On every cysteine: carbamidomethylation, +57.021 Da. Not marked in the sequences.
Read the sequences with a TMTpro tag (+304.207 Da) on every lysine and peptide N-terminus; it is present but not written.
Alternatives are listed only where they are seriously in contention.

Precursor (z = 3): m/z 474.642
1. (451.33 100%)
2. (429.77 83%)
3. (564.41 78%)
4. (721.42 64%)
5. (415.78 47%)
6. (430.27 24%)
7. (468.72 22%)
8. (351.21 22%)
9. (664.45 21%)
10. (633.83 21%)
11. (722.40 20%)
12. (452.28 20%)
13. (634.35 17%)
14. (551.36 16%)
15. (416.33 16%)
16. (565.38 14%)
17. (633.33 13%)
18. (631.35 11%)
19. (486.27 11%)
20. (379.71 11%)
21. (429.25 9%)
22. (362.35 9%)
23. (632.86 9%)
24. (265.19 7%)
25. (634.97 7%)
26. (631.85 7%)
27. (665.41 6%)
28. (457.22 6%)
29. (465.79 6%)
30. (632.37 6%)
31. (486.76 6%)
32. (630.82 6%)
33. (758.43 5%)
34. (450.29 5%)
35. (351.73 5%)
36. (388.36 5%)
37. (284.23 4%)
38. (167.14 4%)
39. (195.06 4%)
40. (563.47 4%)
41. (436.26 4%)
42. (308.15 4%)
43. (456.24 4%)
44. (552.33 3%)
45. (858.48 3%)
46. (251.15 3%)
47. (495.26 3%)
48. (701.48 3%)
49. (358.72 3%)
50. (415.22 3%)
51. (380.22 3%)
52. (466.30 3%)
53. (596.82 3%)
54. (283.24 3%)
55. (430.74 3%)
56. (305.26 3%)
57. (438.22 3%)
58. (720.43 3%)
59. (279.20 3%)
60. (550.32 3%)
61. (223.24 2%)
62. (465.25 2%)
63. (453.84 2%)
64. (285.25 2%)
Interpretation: FVIGHLK [60%]; alternatively FLVGHLK [30%]
Another sequence also explains some of the peaks.
Marked peaks for the first candidate:
1. (451.33 100%) (y1)
2. (429.77 83%) (b5++)
3. (564.41 78%) (y2)
4. (721.42 64%) (b4)
5. (415.78 47%) (?)
6. (430.27 24%) (?)
7. (468.72 22%) (prec-H2O+++)
8. (351.21 22%) (y3++)
9. (664.45 21%) (b3)
10. (633.83 21%) (?)
11. (722.40 20%) (b4 iso1)
12. (452.28 20%) (?)
13. (634.35 17%) (?)
14. (551.36 16%) (b2)
15. (416.33 16%) (?)
16. (565.38 14%) (y2 iso1)
17. (633.33 13%) (?)
18. (631.35 11%) (?)
19. (486.27 11%) (b6++ or y6++)
20. (379.71 11%) (y4++)
21. (429.25 9%) (?)
22. (362.35 9%) (?)
23. (632.86 9%) (?)
24. (265.19 7%) (?)
25. (634.97 7%) (?)
26. (631.85 7%) (?)
27. (665.41 6%) (b3 iso1)
28. (457.22 6%) (?)
29. (465.79 6%) (?)
30. (632.37 6%) (?)
31. (486.76 6%) (?)
32. (630.82 6%) (?)
33. (758.43 5%) (y4)
34. (450.29 5%) (?)
35. (351.73 5%) (?)
36. (388.36 5%) (?)
37. (284.23 4%) (?)
38. (167.14 4%) (?)
39. (195.06 4%) (?)
40. (563.47 4%) (?)
41. (436.26 4%) (y5++)
42. (308.15 4%) (?)
43. (456.24 4%) (?)
44. (552.33 3%) (b2 iso1)
45. (858.48 3%) (b5)
46. (251.15 3%) (?)
47. (495.26 3%) (?)
48. (701.48 3%) (y3)
49. (358.72 3%) (?)
50. (415.22 3%) (?)
51. (380.22 3%) (?)
52. (466.30 3%) (?)
53. (596.82 3%) (?)
54. (283.24 3%) (?)
55. (430.74 3%) (?)
56. (305.26 3%) (?)
57. (438.22 3%) (?)
58. (720.43 3%) (?)
59. (279.20 3%) (?)
60. (550.32 3%) (?)
61. (223.24 2%) (?)
62. (465.25 2%) (?)
63. (453.84 2%) (?)
64. (285.25 2%) (?)

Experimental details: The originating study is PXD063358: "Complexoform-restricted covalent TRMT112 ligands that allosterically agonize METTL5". This sample is of Homo sapiens origin. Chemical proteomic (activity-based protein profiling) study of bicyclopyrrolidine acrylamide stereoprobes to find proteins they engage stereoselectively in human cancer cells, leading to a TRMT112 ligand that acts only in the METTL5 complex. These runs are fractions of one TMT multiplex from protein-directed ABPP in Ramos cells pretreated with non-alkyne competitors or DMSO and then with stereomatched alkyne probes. Experimental condition: strain: Ramos; material: cells; extract: streptavidin enrichment of probe-labelled proteins (protein-directed ABPP); method: TMT multiplex, MS3, Orbitrap; multiplexed conditions: DMSO or competitors FWG-1A, FWG-1B, FWG-2A, FWG-2B (50 µM, 3 h) followed by alkyne probes FWG-3A, FWG-3B, FWG-4A, FWG-4B (10 µM, 1 h); fraction: 01. The protein sample was treated with trypsin for digestion. Frag. method: CID. Fragment masses are of low resolution, good to about 0.5 m/z.